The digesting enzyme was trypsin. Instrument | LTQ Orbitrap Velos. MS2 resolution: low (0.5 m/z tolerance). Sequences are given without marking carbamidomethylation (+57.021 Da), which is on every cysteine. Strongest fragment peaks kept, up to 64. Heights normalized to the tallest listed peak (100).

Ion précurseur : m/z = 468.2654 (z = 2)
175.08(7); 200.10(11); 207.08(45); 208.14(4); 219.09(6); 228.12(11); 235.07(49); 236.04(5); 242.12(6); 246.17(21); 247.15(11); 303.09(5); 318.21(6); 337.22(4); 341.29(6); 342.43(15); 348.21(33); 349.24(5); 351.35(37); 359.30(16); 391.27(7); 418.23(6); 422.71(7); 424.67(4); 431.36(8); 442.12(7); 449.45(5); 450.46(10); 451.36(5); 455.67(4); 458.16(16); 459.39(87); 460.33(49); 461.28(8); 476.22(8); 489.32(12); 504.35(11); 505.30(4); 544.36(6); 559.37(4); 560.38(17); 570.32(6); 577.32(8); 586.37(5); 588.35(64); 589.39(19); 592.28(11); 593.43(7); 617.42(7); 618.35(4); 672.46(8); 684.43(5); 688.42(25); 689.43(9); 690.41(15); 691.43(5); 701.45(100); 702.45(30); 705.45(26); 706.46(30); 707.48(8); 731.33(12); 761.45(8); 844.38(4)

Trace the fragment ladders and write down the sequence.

A precursor at m/z 468.2654 with charge 2+ means a neutral mass of 934.516 Da.

We read the y series from the C-terminus, starting from water plus a proton (19.018):
y1 175.08: +156.06 = R
y2 246.17: +71.09 = A
y3 359.30: +113.13 = L/I
y4 460.33: +101.03 = T
y5 588.35: +128.02 = K/Q
y6 701.45: +113.10 = L/I
MH+ exceeds the last y ion by 234.07, corresponding to possibly A + Y, or F + S, or H + P, or M(+15.99) + S

The b series goes from the N-terminus, and its starting value is a proton (1.007):
b2 235.07: +234.06 = possibly A + Y, or F + S, or H + P, or M(+15.99) + S
b3 348.21: +113.14 = L/I
b4 476.22: +128.01 = K/Q
b5 577.32: +101.10 = T
b6 690.41: +113.09 = L/I
b7 761.45: +71.04 = A
Subtract the last b ion from the whole peptide (MH+, less water): 156.06 = R

What the steps support is (234.06 Da)L(K/Q)TLAR; they leave the rest open. Leu and Ile weigh the same, so both are written L.

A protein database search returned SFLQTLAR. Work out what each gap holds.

234.06: SF, 234.100 by calculation
Calculated mass 934.524 Da; observed 934.516 Da.

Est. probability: 0.99
Interpreted peaks: 175.08: y1 | 207.08: a2 | 228.12: y2-H2O | 235.07: b2 | 246.17: y2 | 341.29: y3-H2O | 348.21: b3 | 351.35: y6++ | 359.30: y3 | 458.16: b4-H2O | 459.39: prec-H2O++ | 460.33: y4 | 461.28: y4 M+1 | 476.22: b4 | 559.37: b5-H2O | 560.38: b5-NH3 | 570.32: y5-H2O | 577.32: b5 | 588.35: y5 | 589.39: y5 M+1 | 672.46: b6-H2O | 684.43: y6-NH3 | 690.41: b6 | 691.43: b6 M+1 | 701.45: y6 | 702.45: y6 M+1 | 761.45: b7